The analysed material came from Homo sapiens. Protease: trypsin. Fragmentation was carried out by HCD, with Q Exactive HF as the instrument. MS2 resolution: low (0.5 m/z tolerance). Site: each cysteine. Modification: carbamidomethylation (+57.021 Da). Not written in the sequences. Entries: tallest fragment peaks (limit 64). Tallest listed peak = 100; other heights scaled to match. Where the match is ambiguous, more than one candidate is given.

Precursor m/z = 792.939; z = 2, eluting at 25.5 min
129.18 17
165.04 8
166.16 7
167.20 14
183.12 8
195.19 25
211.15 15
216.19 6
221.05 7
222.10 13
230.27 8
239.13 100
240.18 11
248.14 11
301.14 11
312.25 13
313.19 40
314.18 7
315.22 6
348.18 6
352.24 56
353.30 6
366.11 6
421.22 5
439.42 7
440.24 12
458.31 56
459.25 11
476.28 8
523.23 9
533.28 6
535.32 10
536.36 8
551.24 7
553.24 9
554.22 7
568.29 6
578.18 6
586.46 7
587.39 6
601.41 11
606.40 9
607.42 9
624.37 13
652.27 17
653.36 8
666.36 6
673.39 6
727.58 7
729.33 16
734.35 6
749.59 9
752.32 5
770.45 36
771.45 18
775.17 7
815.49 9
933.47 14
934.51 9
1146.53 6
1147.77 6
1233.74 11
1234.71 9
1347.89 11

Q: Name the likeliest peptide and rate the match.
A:
1. THLSNVYPSKPLTK 99%

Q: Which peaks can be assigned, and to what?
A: 129.18 (y1-H2O) | 211.15 (a2) | 221.05 (b2-H2O) | 222.10 (b2-NH3) | 230.27 (y2-H2O) | 239.13 (b2) | 248.14 (y2) | 352.24 (b3) | 353.30 (b3 iso1) | 421.22 (b4-H2O) | 439.42 (b4) | 440.24 (y4-H2O) | 458.31 (y4) | 459.25 (y4 iso1) | 535.32 (b5-H2O) | 553.24 (b5) | 568.29 (y5-H2O) | 586.46 (y5) | 624.37 (a6) | 652.27 (b6) | 653.36 (b6 iso1) | 673.39 (y6) | 770.45 (y7) | 771.45 (y7 iso1) | 815.49 (b7) | 933.47 (y8) | 934.51 (y8 iso1) | 1146.53 (y10) | 1233.74 (y11) | 1234.71 (y11 iso1)

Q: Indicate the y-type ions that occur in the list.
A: y2, y4, y5, y6, y7, y8, y10 and y11.

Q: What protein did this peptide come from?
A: Homocysteine-responsive endoplasmic reticulum-resident ubiquitin-like domain member 2 protein (HERPUD2, Q9BSE4), residues 39 to 52.

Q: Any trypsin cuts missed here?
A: No, none.